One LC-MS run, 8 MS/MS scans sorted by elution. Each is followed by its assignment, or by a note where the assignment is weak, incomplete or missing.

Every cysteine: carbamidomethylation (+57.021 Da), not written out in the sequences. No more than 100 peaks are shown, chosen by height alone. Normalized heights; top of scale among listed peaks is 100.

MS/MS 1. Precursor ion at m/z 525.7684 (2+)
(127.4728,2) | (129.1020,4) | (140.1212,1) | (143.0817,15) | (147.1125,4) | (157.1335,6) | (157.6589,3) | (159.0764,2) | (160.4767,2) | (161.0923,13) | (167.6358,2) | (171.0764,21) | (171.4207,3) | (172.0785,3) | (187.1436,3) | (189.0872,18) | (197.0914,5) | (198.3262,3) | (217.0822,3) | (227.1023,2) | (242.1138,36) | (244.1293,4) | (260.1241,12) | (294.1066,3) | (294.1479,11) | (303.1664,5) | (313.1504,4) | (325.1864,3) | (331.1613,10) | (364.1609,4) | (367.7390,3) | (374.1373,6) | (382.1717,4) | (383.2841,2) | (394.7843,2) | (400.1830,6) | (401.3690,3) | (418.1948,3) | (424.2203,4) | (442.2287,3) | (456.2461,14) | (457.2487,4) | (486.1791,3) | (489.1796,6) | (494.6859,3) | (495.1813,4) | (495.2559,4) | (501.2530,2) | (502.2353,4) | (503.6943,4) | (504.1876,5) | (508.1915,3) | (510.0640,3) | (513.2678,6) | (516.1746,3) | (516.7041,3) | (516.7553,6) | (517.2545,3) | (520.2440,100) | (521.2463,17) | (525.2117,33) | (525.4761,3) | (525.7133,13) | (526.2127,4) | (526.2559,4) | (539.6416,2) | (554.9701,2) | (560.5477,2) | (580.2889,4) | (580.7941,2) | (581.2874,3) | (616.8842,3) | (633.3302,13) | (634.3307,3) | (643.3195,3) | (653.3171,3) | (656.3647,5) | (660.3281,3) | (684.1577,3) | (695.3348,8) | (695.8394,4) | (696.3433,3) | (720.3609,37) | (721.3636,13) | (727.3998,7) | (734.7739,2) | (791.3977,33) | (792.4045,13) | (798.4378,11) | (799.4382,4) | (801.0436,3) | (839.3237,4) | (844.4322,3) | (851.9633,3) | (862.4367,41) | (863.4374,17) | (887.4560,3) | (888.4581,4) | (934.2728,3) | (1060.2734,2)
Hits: unidentified
Some peaks fit a peptide that may have been co-isolated: STAASIPEM(+15.99)K (2+), giving 147.1125 is y1, 189.0872 is b2, 260.1241 is b3, 294.1479 is y2, 331.1613 is b4, 418.1948 is b5, 520.2440 is y4, 633.3302 is y5, 720.3609 is y6, 791.3977 is y7, 862.4367 is y8

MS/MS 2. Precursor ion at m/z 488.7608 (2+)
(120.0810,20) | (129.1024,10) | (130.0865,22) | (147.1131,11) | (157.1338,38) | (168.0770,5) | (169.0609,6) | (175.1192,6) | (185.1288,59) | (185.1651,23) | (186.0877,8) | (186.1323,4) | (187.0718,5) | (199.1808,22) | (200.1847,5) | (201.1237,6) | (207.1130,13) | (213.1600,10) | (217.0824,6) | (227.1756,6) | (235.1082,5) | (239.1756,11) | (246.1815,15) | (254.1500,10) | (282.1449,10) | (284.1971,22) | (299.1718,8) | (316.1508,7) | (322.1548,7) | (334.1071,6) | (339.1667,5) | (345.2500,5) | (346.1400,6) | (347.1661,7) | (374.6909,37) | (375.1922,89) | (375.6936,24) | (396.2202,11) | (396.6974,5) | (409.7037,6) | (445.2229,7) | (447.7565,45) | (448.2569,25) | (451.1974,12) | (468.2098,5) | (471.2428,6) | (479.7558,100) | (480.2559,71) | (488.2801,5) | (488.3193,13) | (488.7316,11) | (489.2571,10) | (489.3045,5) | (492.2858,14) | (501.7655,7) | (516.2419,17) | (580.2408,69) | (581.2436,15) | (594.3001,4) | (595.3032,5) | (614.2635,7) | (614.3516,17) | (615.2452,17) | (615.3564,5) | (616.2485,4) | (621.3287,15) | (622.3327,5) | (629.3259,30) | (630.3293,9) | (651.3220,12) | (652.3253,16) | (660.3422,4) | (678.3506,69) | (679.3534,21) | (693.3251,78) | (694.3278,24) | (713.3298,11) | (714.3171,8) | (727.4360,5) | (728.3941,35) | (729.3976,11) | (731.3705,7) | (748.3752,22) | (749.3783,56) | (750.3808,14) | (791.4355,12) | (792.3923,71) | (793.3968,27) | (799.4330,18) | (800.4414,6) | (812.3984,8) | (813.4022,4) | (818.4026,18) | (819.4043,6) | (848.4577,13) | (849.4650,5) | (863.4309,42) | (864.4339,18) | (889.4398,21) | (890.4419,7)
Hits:
- IAVIEEM(+15.99)R: high, 98%
Assigned peaks: 175.1192 is y1, 322.1548 is y2, 451.1974 is y3, 580.2408 is y4, 693.3251 is y5, 347.1661 is y5(2+), 792.3923 is y6, 396.6974 is y6(2+), 863.4309 is y7, 185.1288 is b2, 284.1971 is b3, 516.2419 is y4-CH4SO, 629.3259 is y5-CH4SO, 728.3941 is y6-CH4SO, 799.4330 is y7-CH4SO, 157.1338 is a2, 479.7558 is prec-H2O(2+), 471.2428 is internal-VIEE, 186.1323 is b2 M+1, 480.2559 is prec-H2O(2+) M+1, 581.2436 is y4 M+1, 630.3293 is y5-CH4SO M+1, 694.3278 is y5 M+1, 729.3976 is y6-CH4SO M+1, 793.3968 is y6 M+1, 800.4414 is y7-CH4SO M+1, 864.4339 is y7 M+1
Likely also present: QGLGEM(+15.99)VVK (2+), giving 147.1131 is y1, 186.0877 is b2, 246.1815 is y2, 299.1718 is b3, 345.2500 is y3, 492.2858 is y4, 621.3287 is y5, 678.3506 is y6, 791.4355 is y7, 848.4577 is y8

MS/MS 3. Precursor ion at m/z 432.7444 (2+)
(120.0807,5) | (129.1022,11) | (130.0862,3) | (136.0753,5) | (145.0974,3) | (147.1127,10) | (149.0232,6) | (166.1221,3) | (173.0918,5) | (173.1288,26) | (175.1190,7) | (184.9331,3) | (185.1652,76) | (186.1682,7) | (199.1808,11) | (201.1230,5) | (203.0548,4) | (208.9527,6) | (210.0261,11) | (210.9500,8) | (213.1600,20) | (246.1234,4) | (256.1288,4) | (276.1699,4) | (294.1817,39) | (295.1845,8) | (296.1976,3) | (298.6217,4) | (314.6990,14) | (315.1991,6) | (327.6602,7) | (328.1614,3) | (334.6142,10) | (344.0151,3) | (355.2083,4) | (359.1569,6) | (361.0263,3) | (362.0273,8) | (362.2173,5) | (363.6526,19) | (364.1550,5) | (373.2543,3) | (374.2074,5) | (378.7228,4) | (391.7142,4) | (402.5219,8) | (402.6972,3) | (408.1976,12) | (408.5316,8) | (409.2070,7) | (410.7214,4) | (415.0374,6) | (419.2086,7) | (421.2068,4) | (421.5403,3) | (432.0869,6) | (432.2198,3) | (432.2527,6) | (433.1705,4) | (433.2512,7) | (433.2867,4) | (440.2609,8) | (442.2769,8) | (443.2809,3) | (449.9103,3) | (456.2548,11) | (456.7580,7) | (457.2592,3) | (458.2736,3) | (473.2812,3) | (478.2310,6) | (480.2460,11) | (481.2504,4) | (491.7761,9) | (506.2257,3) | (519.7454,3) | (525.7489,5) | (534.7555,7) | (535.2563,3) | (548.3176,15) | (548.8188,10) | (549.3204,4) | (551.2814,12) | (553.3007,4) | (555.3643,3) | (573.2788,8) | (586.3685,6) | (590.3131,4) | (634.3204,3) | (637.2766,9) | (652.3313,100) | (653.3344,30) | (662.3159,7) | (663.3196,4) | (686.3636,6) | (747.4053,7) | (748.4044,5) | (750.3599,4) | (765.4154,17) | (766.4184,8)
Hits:
- VLTAADFK: high, 99%
Assigned peaks: 147.1127 is y1, 294.1817 is y2, 409.2070 is y3, 480.2460 is y4, 551.2814 is y5, 652.3313 is y6, 765.4154 is y7, 213.1600 is b2, 129.1022 is y1-H2O, 130.0862 is y1-NH3, 276.1699 is y2-H2O, 634.3204 is y6-H2O, 747.4053 is y7-H2O, 374.2074 is y7-H2O(2+), 296.1976 is b3-H2O, 553.3007 is b6-H2O, 185.1652 is a2, 145.0974 is internal-TA-CO, 173.0918 is internal-TA, 359.1569 is internal-TAAD, 120.0807 is imm. F, 186.1682 is a2 M+1, 295.1845 is y2 M+1, 481.2504 is y4 M+1, 653.3344 is y6 M+1, 748.4044 is y7-H2O M+1, 766.4184 is y7 M+1

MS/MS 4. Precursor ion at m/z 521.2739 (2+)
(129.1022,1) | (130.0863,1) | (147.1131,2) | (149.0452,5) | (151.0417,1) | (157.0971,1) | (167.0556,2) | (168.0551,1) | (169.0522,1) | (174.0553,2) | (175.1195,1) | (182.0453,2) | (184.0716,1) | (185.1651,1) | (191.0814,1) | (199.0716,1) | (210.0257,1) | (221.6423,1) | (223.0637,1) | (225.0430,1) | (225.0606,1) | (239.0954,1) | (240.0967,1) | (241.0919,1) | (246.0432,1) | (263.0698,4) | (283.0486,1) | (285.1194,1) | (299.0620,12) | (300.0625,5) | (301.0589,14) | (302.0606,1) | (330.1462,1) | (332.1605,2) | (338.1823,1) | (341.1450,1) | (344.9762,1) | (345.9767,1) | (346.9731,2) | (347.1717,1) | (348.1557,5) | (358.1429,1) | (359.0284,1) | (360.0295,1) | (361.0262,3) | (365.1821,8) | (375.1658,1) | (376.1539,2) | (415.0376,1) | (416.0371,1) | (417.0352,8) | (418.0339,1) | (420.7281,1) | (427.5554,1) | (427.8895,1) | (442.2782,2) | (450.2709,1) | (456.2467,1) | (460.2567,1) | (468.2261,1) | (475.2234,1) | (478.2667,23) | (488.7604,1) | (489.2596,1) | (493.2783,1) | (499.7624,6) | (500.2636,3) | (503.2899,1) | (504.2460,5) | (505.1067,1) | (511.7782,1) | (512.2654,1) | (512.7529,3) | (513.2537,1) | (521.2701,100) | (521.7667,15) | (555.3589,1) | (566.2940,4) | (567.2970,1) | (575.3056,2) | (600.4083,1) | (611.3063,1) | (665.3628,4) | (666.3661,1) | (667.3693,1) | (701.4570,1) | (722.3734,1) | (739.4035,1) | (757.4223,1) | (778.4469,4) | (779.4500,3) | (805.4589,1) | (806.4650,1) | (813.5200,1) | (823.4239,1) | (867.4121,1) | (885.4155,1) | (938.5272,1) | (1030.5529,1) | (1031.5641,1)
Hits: no confident match
Some peaks fit a peptide that may have been co-isolated: DM(+15.99)LVVEYR (2+), giving 175.1195 is y1, 263.0698 is b2, 338.1823 is y2, 376.1539 is b3, 475.2234 is b4, 566.2940 is y4, 665.3628 is y5, 778.4469 is y6

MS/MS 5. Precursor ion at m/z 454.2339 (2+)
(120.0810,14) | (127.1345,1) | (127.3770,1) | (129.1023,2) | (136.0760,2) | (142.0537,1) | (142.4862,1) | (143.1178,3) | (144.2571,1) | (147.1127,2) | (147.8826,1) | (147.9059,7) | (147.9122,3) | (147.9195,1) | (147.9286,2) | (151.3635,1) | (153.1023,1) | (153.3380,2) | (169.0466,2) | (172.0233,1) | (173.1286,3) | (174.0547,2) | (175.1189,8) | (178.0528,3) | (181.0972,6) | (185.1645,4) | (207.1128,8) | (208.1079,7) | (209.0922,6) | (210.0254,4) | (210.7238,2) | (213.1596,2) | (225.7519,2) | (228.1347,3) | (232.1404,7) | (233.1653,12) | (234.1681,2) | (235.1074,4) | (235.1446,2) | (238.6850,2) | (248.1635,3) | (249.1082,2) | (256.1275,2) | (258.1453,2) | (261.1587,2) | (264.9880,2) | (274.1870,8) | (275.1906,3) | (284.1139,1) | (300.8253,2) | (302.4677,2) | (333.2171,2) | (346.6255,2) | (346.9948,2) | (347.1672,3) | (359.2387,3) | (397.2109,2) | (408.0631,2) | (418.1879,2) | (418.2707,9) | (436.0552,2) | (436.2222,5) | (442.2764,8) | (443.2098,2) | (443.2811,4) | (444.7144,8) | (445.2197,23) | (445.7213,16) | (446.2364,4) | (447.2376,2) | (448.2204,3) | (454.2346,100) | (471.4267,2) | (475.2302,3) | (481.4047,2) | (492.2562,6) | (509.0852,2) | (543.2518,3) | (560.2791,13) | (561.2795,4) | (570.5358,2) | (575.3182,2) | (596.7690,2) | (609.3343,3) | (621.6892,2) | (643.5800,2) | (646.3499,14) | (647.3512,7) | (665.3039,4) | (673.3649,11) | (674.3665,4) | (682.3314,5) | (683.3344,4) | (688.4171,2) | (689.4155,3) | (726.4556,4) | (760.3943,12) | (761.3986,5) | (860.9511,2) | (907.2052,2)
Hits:
- FSLNVDGR: high, 98%
Assigned peaks: 175.1189 is y1, 232.1404 is y2, 347.1672 is y3, 446.2364 is y4, 560.2791 is y5, 673.3649 is y6, 760.3943 is y7, 235.1074 is b2, 543.2518 is y5-NH3, 207.1128 is a2, 454.2346 is prec(2+), 120.0810 is imm. F, 447.2376 is y4 M+1, 561.2795 is y5 M+1, 674.3665 is y6 M+1, 761.3986 is y7 M+1

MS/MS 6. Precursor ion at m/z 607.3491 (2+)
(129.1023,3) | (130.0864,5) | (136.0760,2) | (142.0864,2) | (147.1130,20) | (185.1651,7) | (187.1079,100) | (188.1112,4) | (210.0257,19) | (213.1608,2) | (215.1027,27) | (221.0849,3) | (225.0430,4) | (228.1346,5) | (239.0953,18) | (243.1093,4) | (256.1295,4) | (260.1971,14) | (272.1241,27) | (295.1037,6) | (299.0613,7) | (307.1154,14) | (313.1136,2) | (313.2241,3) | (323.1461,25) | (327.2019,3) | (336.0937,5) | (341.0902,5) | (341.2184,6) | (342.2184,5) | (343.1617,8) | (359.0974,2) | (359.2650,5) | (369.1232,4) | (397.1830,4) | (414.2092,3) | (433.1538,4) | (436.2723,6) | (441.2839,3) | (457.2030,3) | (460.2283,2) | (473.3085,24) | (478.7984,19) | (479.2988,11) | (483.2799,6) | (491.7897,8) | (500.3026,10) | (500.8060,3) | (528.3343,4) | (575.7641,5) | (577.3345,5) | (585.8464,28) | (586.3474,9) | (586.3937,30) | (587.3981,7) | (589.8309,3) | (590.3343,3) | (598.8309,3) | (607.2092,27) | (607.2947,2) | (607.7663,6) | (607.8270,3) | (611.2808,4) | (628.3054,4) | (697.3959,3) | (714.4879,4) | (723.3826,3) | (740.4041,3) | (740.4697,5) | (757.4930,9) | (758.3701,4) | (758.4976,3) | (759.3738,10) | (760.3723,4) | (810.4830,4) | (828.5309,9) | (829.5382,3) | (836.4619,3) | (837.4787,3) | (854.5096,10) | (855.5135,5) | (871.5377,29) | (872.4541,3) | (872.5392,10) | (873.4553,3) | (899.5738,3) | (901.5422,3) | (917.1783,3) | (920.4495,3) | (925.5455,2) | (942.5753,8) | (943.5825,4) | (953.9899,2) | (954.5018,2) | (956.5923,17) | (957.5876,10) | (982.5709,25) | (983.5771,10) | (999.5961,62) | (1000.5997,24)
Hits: unknown

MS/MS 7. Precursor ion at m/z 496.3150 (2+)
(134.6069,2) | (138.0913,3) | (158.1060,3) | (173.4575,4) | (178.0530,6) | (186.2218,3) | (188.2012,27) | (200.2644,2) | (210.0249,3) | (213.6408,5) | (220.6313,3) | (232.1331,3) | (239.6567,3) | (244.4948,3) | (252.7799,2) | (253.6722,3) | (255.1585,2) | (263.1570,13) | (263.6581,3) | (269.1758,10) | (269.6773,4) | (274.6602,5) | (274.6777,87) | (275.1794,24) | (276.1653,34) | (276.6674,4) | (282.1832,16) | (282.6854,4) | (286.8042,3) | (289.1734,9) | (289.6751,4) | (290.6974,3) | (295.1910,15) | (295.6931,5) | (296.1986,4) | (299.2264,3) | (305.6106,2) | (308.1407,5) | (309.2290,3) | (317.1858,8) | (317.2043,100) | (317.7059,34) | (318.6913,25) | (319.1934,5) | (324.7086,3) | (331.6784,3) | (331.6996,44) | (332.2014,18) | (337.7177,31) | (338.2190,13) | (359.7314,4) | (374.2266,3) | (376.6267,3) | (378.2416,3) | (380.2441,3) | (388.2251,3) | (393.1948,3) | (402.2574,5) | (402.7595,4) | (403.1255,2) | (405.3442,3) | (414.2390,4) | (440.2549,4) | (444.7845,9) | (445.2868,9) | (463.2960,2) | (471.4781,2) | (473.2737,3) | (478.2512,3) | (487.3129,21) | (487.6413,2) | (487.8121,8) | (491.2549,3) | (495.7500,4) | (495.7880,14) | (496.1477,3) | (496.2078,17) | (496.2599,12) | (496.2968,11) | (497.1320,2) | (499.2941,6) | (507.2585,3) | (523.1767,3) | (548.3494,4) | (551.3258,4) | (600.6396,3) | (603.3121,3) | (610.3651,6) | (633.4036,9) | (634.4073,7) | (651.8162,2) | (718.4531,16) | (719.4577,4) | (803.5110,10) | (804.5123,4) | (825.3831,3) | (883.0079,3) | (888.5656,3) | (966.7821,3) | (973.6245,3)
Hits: no reliable match

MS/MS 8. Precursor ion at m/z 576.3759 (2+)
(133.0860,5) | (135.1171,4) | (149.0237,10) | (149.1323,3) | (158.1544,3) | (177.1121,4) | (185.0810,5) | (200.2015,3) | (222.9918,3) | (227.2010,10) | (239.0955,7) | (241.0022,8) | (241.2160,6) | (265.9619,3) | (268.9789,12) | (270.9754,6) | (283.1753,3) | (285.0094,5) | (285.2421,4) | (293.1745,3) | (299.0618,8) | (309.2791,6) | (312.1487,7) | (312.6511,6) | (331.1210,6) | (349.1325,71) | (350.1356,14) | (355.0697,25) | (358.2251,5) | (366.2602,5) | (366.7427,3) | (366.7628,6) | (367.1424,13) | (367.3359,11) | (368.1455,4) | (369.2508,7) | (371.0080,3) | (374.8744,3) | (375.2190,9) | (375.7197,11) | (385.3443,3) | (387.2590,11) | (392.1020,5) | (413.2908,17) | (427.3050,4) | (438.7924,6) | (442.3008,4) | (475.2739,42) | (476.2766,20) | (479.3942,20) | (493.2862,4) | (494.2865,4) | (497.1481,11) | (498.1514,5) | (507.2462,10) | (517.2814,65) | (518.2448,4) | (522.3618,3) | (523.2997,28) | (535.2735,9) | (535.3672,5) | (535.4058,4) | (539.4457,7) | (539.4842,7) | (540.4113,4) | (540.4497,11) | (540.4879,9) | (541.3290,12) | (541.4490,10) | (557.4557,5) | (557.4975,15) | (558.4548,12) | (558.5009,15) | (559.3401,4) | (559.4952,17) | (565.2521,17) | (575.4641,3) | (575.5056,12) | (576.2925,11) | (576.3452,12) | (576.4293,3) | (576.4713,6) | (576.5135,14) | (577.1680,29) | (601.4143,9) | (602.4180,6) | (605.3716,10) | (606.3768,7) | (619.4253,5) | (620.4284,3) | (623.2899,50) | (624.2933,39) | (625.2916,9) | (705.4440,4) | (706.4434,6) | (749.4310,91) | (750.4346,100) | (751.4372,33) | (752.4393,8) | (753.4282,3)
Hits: no reliable match

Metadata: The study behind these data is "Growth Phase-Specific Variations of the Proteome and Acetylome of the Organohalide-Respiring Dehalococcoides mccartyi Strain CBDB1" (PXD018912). This sample is of Dehalococcoides mccartyi CBDB1 origin. Conditions of this sample: strain: CBDB1; material: cells; medium: carbonate-buffered synthetic medium with acetate, hydrogen and 1,2,3-trichlorobenzene. Proteolysis was carried out with trypsin.